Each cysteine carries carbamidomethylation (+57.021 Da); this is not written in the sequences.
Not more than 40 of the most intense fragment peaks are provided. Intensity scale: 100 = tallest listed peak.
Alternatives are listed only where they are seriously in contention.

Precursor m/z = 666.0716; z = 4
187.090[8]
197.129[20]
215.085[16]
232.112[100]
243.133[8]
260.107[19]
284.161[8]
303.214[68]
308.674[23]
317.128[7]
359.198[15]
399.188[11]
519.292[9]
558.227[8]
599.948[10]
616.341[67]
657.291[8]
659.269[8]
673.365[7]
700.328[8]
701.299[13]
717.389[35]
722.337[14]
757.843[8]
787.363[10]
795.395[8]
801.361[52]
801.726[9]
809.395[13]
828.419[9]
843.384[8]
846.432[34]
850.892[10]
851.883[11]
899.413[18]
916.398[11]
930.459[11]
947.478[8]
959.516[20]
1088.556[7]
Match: CVGFDHTVKPVSDMELETPTDKR
Reliability: very high, 99%
Alternative assignments: none in contention
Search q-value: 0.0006
Organism: Homo sapiens
Neutral mass: 2660.257 Da
Specificity: one end was not made by the enzyme
Order not shown by the fragments: C1-V2, F4-V8, P10-M14, T20-D21, K22-R23
Peak labels: 232.112: a(2) | 303.214: y(2) | 616.341: y(5) | 717.389: y(6) | 846.432: y(7) | 308.674: y(5)^2+ | 197.129: int. PV | 959.516: y(8) | 260.107: b(2) | 899.413: b(16)-H2O^2+ | 359.198: y(6)^2+ | 809.395: y(14)^2+ | 399.188: int. PVSD | 851.883: b(15)^2+ | 916.398: b(8) | 787.363: b(14)^2+ | 519.292: y(4) | 828.419: y(7)-H2O | 284.161: int. PVS | 243.133: int. EL | 659.269: int. PVSDME | 317.128: b(3) | 1088.556: y(9)

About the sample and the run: The sample was taken from Homo sapiens. The sample: strain: HEK293T; material: cell lysate; genotype: overexpression of Flag-tagged CAD; treatment: HSV-1 infection. Proteins were subjected to digestion with trypsin. Acquisition details: instrument Q Exactive, fragmentation HCD.